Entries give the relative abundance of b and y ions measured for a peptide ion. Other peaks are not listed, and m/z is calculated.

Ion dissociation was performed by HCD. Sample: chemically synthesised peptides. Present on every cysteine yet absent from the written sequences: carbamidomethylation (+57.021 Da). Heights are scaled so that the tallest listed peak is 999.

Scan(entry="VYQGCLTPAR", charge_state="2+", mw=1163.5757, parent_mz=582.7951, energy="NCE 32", peak_mz=np.array([175.119, 246.156, 263.139, 343.209, 359.189, 387.700, 391.198, 444.257, 448.219, 451.729, 533.261, 557.341, 608.250, 717.371, 721.334, 774.393, 822.381, 902.451, 1065.515]), i=np.array([76, 19, 200, 424, 20, 2, 60, 279, 21, 60, 49, 197, 7, 178, 5, 999, 3, 637, 70]), label=["y1", "y2", "b2", "y3", "y6++", "y7++", "b3", "y4", "b4", "y8++", "y9++", "y5", "b5", "y6", "b6", "y7", "b7", "y8", "y9"])

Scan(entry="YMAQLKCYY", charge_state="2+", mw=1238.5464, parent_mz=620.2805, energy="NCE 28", peak_mz=np.array([182.081, 295.111, 345.145, 366.148, 448.212, 494.207, 505.175, 529.744, 538.749, 607.291, 633.270, 735.386, 746.354, 874.413, 895.416, 945.450, 1058.480, 1076.490]), i=np.array([443, 604, 159, 128, 66, 92, 95, 20, 25, 75, 355, 45, 357, 185, 332, 999, 234, 187]), label=["y1", "b2", "y2", "b3", "b7++", "b4", "y3", "b8++", "y8++", "b5", "y4", "b6", "y5", "y6", "b7", "y7", "b8", "y8"])

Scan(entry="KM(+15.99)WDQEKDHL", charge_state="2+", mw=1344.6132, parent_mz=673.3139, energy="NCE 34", peak_mz=np.array([269.161, 276.138, 384.188, 512.283, 607.767, 609.266, 641.325, 769.384, 884.411, 1070.490, 1077.467, 1217.526]), i=np.array([427, 118, 132, 125, 255, 129, 999, 81, 142, 334, 51, 74]), label=["y2", "b2", "y3", "y4", "b9++", "y9++", "y5", "y6", "y7", "y8", "b8", "y9"])

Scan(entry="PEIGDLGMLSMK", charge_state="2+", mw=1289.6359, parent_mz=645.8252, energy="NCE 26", peak_mz=np.array([147.113, 227.103, 278.153, 340.187, 365.185, 478.269, 512.235, 625.319, 666.331, 779.415, 894.442, 951.464, 1064.548, 1193.590]), i=np.array([115, 999, 35, 236, 105, 47, 192, 41, 238, 260, 820, 713, 997, 256]), label=["y1", "b2", "y2", "b3", "y3", "y4", "b5", "b6", "y6", "y7", "y8", "y9", "y10", "y11"])